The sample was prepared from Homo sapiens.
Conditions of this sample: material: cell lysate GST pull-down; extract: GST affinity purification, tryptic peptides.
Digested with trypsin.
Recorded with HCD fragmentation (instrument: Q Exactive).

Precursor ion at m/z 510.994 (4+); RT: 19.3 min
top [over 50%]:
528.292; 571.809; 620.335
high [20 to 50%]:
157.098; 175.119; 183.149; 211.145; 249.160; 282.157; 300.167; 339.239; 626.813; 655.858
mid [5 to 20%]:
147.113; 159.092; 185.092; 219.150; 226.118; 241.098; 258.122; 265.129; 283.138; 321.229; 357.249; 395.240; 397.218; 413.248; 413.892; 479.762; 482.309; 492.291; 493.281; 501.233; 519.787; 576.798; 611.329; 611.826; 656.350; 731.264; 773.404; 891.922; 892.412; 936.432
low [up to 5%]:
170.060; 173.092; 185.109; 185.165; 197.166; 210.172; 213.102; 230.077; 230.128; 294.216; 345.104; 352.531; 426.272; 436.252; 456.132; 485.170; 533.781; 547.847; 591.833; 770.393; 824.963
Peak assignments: [(157.098, "int PS-28"), (159.092, "imm W"), (175.119, "y1"), (185.092, "int PS"), (230.077, "int DGG"), (230.128, "a2"), (258.122, "b2"), (345.104, "int DGGD"), (352.531, "y8^3+"), (413.892, "y10^3+"), (436.252, "y6^2+"), (479.762, "y7^2+"), (528.292, "y8^2+"), (571.809, "y9^2+"), (611.329, "y10-18^2+"), (611.826, "y10-17^2+"), (620.335, "y10^2+"), (655.858, "y11^2+"), (731.264, "b7"), (770.393, "y14^2+")]
Call: WAEDGGDAPSPSK[Carboxymethyl]RPWAR
ID confidence: 70%
Alternatives: n/a